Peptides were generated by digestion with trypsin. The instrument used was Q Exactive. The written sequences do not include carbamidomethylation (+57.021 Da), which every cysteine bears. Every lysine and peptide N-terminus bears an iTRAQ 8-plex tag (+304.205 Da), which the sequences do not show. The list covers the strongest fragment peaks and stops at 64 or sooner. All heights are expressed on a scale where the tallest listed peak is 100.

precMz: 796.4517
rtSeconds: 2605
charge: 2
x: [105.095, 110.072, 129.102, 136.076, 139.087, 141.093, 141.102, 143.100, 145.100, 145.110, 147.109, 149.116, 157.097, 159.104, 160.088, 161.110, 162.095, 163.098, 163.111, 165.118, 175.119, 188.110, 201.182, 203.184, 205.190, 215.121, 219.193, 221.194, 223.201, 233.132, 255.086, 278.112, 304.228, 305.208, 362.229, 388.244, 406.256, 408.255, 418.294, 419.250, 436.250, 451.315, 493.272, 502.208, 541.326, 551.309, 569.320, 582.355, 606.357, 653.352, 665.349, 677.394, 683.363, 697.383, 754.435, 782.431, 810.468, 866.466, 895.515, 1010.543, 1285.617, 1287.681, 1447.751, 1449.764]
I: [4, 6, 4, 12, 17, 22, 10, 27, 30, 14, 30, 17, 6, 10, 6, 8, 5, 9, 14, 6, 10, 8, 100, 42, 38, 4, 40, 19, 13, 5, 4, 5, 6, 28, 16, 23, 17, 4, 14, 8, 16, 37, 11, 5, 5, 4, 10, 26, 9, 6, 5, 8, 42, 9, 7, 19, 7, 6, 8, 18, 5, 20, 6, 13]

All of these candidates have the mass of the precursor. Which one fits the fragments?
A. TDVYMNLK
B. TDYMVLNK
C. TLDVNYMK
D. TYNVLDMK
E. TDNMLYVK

D (TYNVLDMK). Matching the b and y ions to the spectrum gives 2 for A, 2 for B, 4 for C, 10 for D and 2 for E.

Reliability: confident
What each peak is: {"immonium Y": 136.076, "whole tag": 305.208, "b1": 406.256, "y1": 451.315, "a2": 541.326, "b2-H2O": 551.309, "b2": 569.320, "y2": 582.355, "b3-H2O": 665.349, "b3": 683.363, "y3": 697.383, "a4": 754.435, "b4": 782.431, "y4": 810.468, "b5": 895.515, "b6": 1010.543}